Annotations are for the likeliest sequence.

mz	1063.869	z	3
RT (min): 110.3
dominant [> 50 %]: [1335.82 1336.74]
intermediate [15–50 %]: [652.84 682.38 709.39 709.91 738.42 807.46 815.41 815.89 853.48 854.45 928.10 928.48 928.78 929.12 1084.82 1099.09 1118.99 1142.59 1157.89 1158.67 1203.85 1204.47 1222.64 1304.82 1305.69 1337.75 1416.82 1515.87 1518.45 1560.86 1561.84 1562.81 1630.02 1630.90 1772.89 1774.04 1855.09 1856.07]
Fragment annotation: 682.38 = y5+, 853.48 = y7+ +GN, 1304.82 = y11+, 652.84 = y11++, 709.39 = y12++ +L, 1630.02 = y14+ +PD, 815.41 = y14++, 1855.09 = y16+ +PQ, 928.48 = y16++, 738.42 = b3+ +[TMTpro]-C[Carbamidomethyl]C[Carbamidomethyl]I, 1222.64 = b7+, 1335.82 = b8+ +L, 1560.86 = b10+ +PQ, 1772.89 = b12+ +PD, 1515.87 = y13-NH3+, 807.46 = b4-H2O+, 854.45 = y7+ 13C, 1774.04 = b12+ 13C, 1856.07 = y16+ 13C
Peptide: [TMTpro]-C[Carbamidomethyl]C[Carbamidomethyl]ISYSFLPQPDLPQLIGNHWPSR [fairly confident, 90%]
Mods: a TMTpro tag on the N-terminus, carbamidomethylation on C1 and carbamidomethylation on C2
Formula: C138[13C]7H218N36[15N]2O39S2
Matched intensity: 45%

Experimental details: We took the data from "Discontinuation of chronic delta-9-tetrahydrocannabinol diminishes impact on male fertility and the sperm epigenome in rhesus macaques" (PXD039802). The biological material was derived from Macaca mulatta. Conditions of this sample: run type: fraction series; material: seminal fluid; mixed conditions: pre-THC, moderate THC, heavy THC and post-discontinuation samples plus pooled reference. The peptides come from proteins digested with trypsin. The data come from Orbitrap Fusion. Fragment tolerance: 0.5 m/z.